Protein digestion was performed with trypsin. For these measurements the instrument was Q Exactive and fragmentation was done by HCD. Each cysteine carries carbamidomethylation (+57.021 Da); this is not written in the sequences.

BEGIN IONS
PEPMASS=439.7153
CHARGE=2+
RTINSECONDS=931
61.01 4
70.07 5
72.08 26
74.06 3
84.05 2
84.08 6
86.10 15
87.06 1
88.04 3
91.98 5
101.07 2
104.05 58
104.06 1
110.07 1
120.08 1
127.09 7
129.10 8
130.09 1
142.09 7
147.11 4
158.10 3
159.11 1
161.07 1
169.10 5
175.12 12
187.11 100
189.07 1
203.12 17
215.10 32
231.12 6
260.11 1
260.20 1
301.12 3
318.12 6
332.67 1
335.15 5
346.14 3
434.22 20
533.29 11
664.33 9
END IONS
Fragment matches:
175.12 → y1
335.15 → y2
434.22 → y3
533.29 → y4
664.33 → y5
332.67 → y5²⁺
215.10 → b2
346.14 → b3
318.12 → y2-NH3
88.04 → a1
187.11 → a2
203.12 → int VM-CO
231.12 → int VM
260.11 → int VC
72.08 → imm. V
104.05 → imm. M
Rank 1: DVMVVCR
How sure: confident
Also possible: nothing close
Monoisotopic mass: 877.4150 Da
Matched intensity: 78%
Bond coverage: 5 of 6
Order taken from the database: D1-V2